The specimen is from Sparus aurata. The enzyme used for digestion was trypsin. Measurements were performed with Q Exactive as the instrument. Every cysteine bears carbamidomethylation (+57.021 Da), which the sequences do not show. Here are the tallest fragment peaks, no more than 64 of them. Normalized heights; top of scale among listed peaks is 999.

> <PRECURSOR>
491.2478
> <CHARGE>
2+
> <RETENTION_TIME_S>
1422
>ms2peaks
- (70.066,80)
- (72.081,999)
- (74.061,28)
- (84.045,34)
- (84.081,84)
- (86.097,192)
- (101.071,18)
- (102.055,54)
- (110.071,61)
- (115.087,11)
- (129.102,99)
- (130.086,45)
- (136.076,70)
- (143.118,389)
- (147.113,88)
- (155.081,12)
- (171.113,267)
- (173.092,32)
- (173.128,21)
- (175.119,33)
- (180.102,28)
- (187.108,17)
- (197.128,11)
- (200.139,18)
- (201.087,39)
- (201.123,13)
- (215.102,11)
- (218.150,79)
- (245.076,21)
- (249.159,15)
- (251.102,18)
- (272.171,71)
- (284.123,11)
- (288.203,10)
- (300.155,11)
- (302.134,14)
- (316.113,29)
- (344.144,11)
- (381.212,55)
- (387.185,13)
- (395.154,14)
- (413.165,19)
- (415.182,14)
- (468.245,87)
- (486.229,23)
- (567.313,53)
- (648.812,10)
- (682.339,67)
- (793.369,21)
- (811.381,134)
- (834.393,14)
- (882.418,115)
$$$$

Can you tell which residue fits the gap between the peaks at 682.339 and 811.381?
Difference 129.042, in line with glutamate (E) (residue mass 129.043).

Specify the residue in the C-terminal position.
Lysine (K).

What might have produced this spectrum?
  VAEDVSYAK: 0.99

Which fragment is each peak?
72.081	immonium V
143.118	a2
171.113	b2
811.381	y7
882.418	y8
129.102	y1-H2O
147.113	y1
468.245	y4
84.081	immonium K-NH3
218.150	y2
136.076	immonium Y
682.339	y6
381.212	y3
102.055	immonium E
567.313	y5
130.086	y1-NH3
201.087	internal AE
84.045	immonium E-H2O
173.092	internal AE-CO
316.113	internal AED
793.369	y7-H2O
245.076	internal ED
251.102	internal SY
200.139	y2-H2O
187.108	internal VS
302.134	internal DVS
415.182	b4
387.185	a4
201.123	y2-NH3
284.123	internal DVS-H2O
215.102	internal DV
344.144	internal EDV
300.155	b3

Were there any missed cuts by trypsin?
The peptide contains none.